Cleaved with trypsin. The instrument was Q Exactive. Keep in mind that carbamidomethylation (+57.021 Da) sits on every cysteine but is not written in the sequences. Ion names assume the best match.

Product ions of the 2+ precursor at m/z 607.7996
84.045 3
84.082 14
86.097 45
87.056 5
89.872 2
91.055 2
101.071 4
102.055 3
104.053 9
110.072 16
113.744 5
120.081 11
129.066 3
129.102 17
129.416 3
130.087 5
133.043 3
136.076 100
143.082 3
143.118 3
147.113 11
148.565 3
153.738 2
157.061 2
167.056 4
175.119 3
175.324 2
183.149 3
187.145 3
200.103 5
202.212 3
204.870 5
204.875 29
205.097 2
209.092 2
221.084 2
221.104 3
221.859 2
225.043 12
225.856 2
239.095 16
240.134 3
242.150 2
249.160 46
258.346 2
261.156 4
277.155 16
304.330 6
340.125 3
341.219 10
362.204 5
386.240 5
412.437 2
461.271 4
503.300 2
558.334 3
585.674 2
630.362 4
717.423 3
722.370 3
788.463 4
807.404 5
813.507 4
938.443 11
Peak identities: 84.082 -> immonium K-17, 86.097 -> immonium L/I, 87.056 -> immonium N, 104.053 -> immonium M, 129.102 -> y1-18, 130.087 -> y1-17, 133.043 -> immonium C(cam), 136.076 -> immonium Y, 147.113 -> y1, 249.160 -> a2, 261.156 -> y2, 277.155 -> b2, 362.204 -> y3, 461.271 -> y4, 807.404 -> y7, 938.443 -> y8
Shortlist:
#1 YLMSCVVTNK	near certain, 99%
PTMs: only the fixed ones
Elemental formula: C52H87N13O16S2
Precursor error: +0.9 ppm
Share of listed intensity explained: 57%
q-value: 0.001
Precursor neutral mass: 1213.585 Da
Order not shown by the fragments: Y1-L2, S4-V6